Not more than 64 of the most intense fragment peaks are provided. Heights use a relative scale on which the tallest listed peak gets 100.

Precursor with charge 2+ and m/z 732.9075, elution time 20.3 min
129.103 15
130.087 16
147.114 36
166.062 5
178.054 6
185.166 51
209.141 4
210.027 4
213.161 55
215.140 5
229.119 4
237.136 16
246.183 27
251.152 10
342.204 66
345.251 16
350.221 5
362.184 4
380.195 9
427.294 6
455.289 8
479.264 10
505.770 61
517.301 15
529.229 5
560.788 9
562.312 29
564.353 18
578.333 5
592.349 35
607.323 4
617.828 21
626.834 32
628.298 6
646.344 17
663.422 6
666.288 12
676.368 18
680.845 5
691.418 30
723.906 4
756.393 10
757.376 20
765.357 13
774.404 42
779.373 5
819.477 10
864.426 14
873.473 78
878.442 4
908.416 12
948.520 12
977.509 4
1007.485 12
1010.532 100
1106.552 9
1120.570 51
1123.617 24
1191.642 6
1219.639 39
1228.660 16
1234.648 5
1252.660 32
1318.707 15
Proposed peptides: {"LVEIHVQEGDVVK": 0.99}
Modified residues: none | Molecular formula: C65H109N17O21 | Monoisotopic mass: 1463.7984 Da | Error: +1.4 ppm | Share of listed intensity explained: 88% | Bonds covered: 11 of 12 | Observed mass: 1463.800 Da
Identified fragments:
129.103 15 y(1)-H2O
130.087 16 y(1)-NH3
147.114 36 y(1)
166.062 5 ?
178.054 6 ?
185.166 51 a(2)
209.141 4 int. HV-CO
210.027 4 ?
213.161 55 b(2)
215.140 5 ?
229.119 4 int. VE
237.136 16 int. HV
246.183 27 y(2)
251.152 10 int. IH
342.204 66 b(3)
345.251 16 y(3)
350.221 5 int. IHV
362.184 4 int. EIH-H2O
380.195 9 int. EIH
427.294 6 a(4)
455.289 8 b(4)
479.264 10 int. VEIH
505.770 61 y(9)++
517.301 15 y(5)
529.229 5 ?
560.788 9 b(10)++
562.312 29 y(10)++
564.353 18 a(5)
578.333 5 ?
592.349 35 b(5)
607.323 4 ?
617.828 21 y(11)-H2O++
626.834 32 y(11)++
628.298 6 ?
646.344 17 y(6)
663.422 6 a(6)
666.288 12 ?
676.368 18 y(12)++
680.845 5 ?
691.418 30 b(6)
723.906 4 p-H2O++
756.393 10 y(7)-H2O
757.376 20 y(7)-NH3
765.357 13 ?
774.404 42 y(7)
779.373 5 ?
819.477 10 b(7)
864.426 14 ?
873.473 78 y(8)
878.442 4 ?
908.416 12 ?
948.520 12 b(8)
977.509 4 ?
1007.485 12 ?
1010.532 100 y(9)
1106.552 9 ?
1120.570 51 b(10)
1123.617 24 y(10)
1191.642 6 a(11)
1219.639 39 b(11)
1228.660 16 ?
1234.648 5 y(11)-H2O
1252.660 32 y(11)
1318.707 15 b(12)

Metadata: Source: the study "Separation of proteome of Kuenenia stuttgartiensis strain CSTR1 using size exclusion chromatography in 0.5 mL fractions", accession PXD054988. The sample was prepared from Candidatus Kuenenia stuttgartensis. Experimental condition: run type: fraction series; strain: CSTR1; material: cell extract; extract: size exclusion fraction F18 (0.5 mL); fraction: F18. The protease used was trypsin. Spectra were recorded on Orbitrap Fusion using HCD fragmentation.